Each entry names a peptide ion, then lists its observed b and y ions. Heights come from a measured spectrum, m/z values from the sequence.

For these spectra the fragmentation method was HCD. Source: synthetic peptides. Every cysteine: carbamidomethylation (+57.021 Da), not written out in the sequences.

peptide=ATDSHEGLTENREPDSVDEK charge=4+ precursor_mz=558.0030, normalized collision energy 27
> 686.307: 1000 <y18^3>
> 719.989: 499 <y19^3>
> 173.092: 181 <b2>
> 276.155: 181 <y2>
> 709.823: 173 <y12^2>
> 647.964: 148 <y17^3>
> 594.778: 122 <y10^2>
> 659.299: 116 <y11^2>
> 618.954: 96 <y16^3>
> 794.876: 94 <y14^2>
> 577.283: 54 <y5>
> 859.397: 54 <y15^2>
> 811.358: 38 <b8>
> 147.113: 34 <y1>
> 473.551: 33 <y12^3>
> 698.274: 30 <b7>
> 870.377: 29 <b16^2>
> 391.182: 24 <y3>
> 720.821: 23 <b13^2>
> 789.362: 20 <y7>
> 766.365: 18 <y13^2>
> 512.210: 13 <b5>
> 456.707: 12 <b9^2>
> 395.185: 10 <y7^2>
> 490.251: 9 <y4>
> 826.861: 9 <b15^2>
> 971.443: 8 <y17^2>
> 406.183: 8 <b8^2>
> 641.253: 7 <b6>
> 321.130: 7 <b6^2>
> 521.228: 6 <b10^2>
> 692.310: 6 <y6>
> 480.883: 5 <b13^3>
> 537.757: 5 <y9^2>

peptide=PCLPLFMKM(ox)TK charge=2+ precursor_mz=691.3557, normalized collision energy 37
> 258.091: 1000 <b2>
> 1011.537: 146 <y8>
> 371.175: 145 <b3>
> 395.196: 84 <y3>
> 801.400: 79 <y6>
> 523.291: 64 <y4>
> 654.331: 56 <y5>
> 506.272: 47 <y8^2>
> 147.113: 44 <y1>
> 248.160: 33 <y2>
> 914.484: 27 <y7>
> 468.228: 20 <b4>
> 1124.621: 20 <y9>
> 457.746: 14 <y7^2>
> 581.312: 12 <b5>
> 728.380: 11 <b6>
> 401.204: 8 <y6^2>
> 859.420: 6 <b7>
> 562.814: 5 <y9^2>
> 1284.651: 5 <y10>

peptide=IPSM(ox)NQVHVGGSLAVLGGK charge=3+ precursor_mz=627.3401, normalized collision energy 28
> 835.438: 1000 <y17^2>
> 858.504: 977 <y10>
> 883.965: 763 <y18^2>
> 462.224: 753 <b8^2>
> 957.573: 473 <y11>
> 261.156: 297 <y3>
> 704.356: 253 <b14^2>
> 786.381: 235 <b7>
> 547.819: 220 <y12^2>
> 374.240: 215 <y4>
> 511.758: 211 <b9^2>
> 753.890: 211 <b15^2>
> 211.144: 201 <b2>
> 791.922: 200 <y16^2>
> 718.404: 199 <y15^2>
> 801.483: 186 <y9>
> 1094.632: 153 <y12>
> 204.134: 99 <y2>
> 147.113: 97 <y1>
> 544.345: 92 <y6>
> 473.308: 85 <y5>
> 923.440: 80 <b8>
> 597.354: 79 <y13^2>
> 540.269: 69 <b10^2>
> 612.296: 54 <b12^2>
> 687.313: 54 <b6>
> 479.290: 47 <y11^2>
> 744.461: 46 <y8>
> 668.838: 27 <b13^2>
> 445.212: 21 <b4>

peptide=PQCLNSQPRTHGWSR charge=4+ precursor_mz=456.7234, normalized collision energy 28
> 498.760: 1000 <y8^2>
> 606.305: 338 <y10^2>
> 663.327: 312 <y11^2>
> 533.592: 212 <y13^3>
> 505.252: 170 <y4>
> 226.119: 162 <b2>
> 386.149: 147 <b3>
> 562.789: 108 <y9^2>
> 719.869: 92 <y12^2>
> 262.151: 81 <y2>
> 576.278: 71 <y14^3>
> 613.276: 71 <b5>
> 440.547: 60 <b11^3>
> 175.119: 45 <y1>
> 480.248: 44 <y12^3>
> 332.842: 42 <y8^3>
> 799.884: 40 <y13^2>
> 700.308: 36 <b6>
> 642.311: 35 <y5>
> 450.233: 33 <y7^2>
> 404.539: 31 <y10^3>
> 442.553: 31 <y11^3>
> 591.788: 29 <b10^2>
> 253.130: 27 <y4^2>
> 459.554: 26 <b12^3>

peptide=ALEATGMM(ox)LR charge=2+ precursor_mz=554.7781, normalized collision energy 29
> 185.128: 1000 <b2>
> 795.385: 906 <y7>
> 924.428: 862 <y8>
> 724.348: 786 <y6>
> 623.300: 785 <y5>
> 314.171: 395 <b3>
> 566.279: 181 <y4>
> 435.238: 179 <y3>
> 362.678: 151 <y6^2>
> 175.119: 149 <y1>
> 288.203: 98 <y2>
> 385.208: 74 <b4>
> 312.154: 28 <y5^2>
> 486.256: 18 <b5>
> 462.717: 17 <y8^2>
> 398.196: 13 <y7^2>

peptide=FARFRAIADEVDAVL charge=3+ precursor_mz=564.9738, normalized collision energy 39
> 696.357: 1000 <b12^2>
> 524.788: 395 <b9^2>
> 589.309: 206 <b10^2>
> 132.102: 166 <y1>
> 731.875: 95 <b13^2>
> 638.844: 56 <b11^2>
> 231.170: 31 <y2>
> 375.214: 22 <b3>
> 467.275: 14 <b8^2>
> 339.695: 12 <b5^2>
> 219.113: 9 <b2>
> 431.756: 9 <b7^2>
> 781.410: 7 <b14^2>
> 678.383: 6 <b5>
> 1048.569: 4 <b9>
> 1391.707: 2 <b12>
> 933.542: 2 <b8>

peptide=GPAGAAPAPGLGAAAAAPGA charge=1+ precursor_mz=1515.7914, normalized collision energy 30
> 923.495: 1000 <y12>
> 1272.670: 903 <b17>
> 1091.584: 604 <y14>
> 1201.632: 528 <b16>
> 593.304: 514 <b8>
> 860.462: 410 <b11>
> 425.214: 382 <b6>
> 1130.595: 370 <b15>
> 988.521: 317 <b13>
> 1059.558: 310 <b14>
> 522.267: 218 <b7>
> 917.484: 169 <b12>
> 354.177: 164 <b5>
> 1162.621: 132 <y15>
> 244.129: 124 <y3>
> 747.378: 87 <b10>
> 226.119: 86 <b3>
> 690.357: 69 <b9>
> 315.166: 51 <y4>
> 283.140: 37 <b4>

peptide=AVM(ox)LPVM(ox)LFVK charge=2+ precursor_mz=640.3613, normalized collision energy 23
> 849.490: 1000 <y7>
> 318.148: 872 <b3>
> 555.309: 808 <y9^2>
> 431.232: 350 <b4>
> 962.574: 320 <y8>
> 1109.610: 128 <y9>
> 171.113: 118 <b2>
> 147.113: 88 <y1>
> 604.843: 67 <y10^2>
> 246.181: 39 <y2>
> 425.249: 31 <y7^2>
> 393.250: 30 <y3>
> 752.438: 29 <y6>
> 1034.541: 20 <b9>
> 1133.610: 20 <b10>
> 506.334: 15 <y4>

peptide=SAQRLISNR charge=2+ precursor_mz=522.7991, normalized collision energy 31
> 175.119: 1000 <y1>
> 870.479: 947 <b8>
> 602.362: 865 <y5>
> 376.194: 670 <y3>
> 669.404: 613 <b6>
> 489.278: 569 <y4>
> 159.076: 553 <b2>
> 443.236: 415 <b4>
> 556.320: 314 <b5>
> 756.436: 302 <b7>
> 289.162: 150 <y2>
> 379.735: 65 <y6^2>